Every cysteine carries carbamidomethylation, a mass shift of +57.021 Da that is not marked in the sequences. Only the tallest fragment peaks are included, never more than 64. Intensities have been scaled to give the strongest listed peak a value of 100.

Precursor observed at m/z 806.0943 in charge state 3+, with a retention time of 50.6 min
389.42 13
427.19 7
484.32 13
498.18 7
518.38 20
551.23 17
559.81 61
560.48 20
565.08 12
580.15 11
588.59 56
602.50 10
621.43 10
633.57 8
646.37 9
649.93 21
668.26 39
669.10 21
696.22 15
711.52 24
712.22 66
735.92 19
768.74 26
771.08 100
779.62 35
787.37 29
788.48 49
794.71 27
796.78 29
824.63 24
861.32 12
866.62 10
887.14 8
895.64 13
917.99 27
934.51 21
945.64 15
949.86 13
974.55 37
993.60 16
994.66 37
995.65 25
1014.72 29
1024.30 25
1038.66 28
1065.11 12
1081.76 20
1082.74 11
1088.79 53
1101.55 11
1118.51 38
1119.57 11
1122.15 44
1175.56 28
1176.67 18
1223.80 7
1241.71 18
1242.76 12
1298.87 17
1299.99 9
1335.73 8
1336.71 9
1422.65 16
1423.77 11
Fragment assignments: b9^2+ = 498.18; y4 = 518.38; y9^2+ = 559.81; y10^2+ = 588.59; b11^2+ = 621.43; y5 = 646.37; b12^2+ = 649.93; y11^2+ = 668.26; b6 = 711.52; y12^2+ = 712.22; b7 = 824.63; b8 = 895.64; y7 = 934.51; b17^2+ = 949.86; y17^2+ = 974.55; b9 = 994.66; b9 M+1 = 995.65; b18^2+ = 1014.72; y18^2+ = 1038.66; b19^2+ = 1065.11; b10 = 1081.76; b10 M+1 = 1082.74; y9-17 = 1101.55; y9 = 1118.51; y9 M+1 = 1119.57; y10 = 1175.56; y10 M+1 = 1176.67; b11-18 = 1223.80; b11 = 1241.71; b11 M+1 = 1242.76; b12 = 1298.87; b12 M+1 = 1299.99; y11 = 1335.73; y12 = 1422.65; y12 M+1 = 1423.77
Match: KLVKEIIAVSCGPSQCQETIR [very strong, 99%]
PTMs: only the fixed ones
Molecular formula: C102H178N30O33S2
Precursor error: -0.1 ppm
Share of listed intensity explained: 54%
Neutral mass: 2415.261 Da

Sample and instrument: Proteins were proteolysed with trypsin. Fragment masses are of low resolution, good to about 0.5 m/z.